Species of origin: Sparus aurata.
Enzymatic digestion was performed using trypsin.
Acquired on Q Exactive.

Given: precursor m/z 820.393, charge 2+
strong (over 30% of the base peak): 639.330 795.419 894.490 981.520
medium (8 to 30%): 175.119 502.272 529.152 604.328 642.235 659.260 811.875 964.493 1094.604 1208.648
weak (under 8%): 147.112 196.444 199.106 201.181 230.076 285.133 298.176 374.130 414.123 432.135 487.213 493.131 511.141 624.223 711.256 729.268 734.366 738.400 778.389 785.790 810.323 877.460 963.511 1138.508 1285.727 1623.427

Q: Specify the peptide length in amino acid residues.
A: 16 residues in total.

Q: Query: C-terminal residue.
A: Residue: arginine (R).

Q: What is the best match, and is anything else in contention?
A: GDGSDNLSVGVHNNVR
Conf.: 0.99
Competing matches: -

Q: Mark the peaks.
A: 981.520 y9, 795.419 y7, 639.330 y5, 894.490 y8, 1094.604 y10, 502.272 y4, 642.235 b7-NH3, 1208.648 y11, 529.152 b6-NH3, 175.119 y1, 811.875 prec-NH3(2+), 659.260 b7, 964.493 y9-NH3, 963.511 y9-H2O, 432.135 b5, 738.400 y6, 374.130 internal GSDN, 230.076 b3, 729.268 b8-NH3, 734.366 y14(2+), 877.460 y8-NH3, 778.389 y7-NH3, 414.123 b5-H2O, 1138.508 b12

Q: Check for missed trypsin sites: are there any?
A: None were missed.

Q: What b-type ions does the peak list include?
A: b3, b5, b7 and b12.

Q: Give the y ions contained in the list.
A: y1, y4, y5, y6, y7, y8, y9, y10, y11 and y14.